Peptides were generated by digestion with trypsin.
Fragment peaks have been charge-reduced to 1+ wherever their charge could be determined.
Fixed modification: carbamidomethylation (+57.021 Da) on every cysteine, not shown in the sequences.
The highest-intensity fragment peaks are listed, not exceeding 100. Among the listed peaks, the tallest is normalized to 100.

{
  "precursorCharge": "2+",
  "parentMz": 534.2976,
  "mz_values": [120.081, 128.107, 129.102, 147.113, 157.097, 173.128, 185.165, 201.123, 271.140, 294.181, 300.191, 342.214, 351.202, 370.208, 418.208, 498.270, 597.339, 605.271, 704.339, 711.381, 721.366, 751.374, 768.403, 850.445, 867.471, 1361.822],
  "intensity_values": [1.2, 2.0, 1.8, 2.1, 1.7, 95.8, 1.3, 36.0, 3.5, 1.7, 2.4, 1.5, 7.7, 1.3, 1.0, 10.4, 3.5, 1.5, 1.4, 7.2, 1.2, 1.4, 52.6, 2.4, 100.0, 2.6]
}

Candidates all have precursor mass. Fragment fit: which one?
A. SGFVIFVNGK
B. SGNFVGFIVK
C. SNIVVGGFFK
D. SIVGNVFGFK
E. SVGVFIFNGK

D, peptide SIVGNVFGFK. Series b and y, matched ions: 1 for A, 1 for B, 3 for C, 10 for D and 1 for E.

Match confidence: 99%
Fragment matches: 147.11 -> y1, 294.18 -> y2, 351.20 -> y3, 498.27 -> y4, 597.34 -> y5, 711.38 -> y6, 768.40 -> y7, 867.47 -> y8, 201.12 -> b2, 300.19 -> b3, 129.10 -> y1-H2O, 751.37 -> y7-NH3, 850.45 -> y8-NH3, 173.13 -> a2, 157.10 -> int VG, 271.14 -> int VGN, 370.21 -> int VGNV, 418.21 -> int GNVF, 120.08 -> imm. F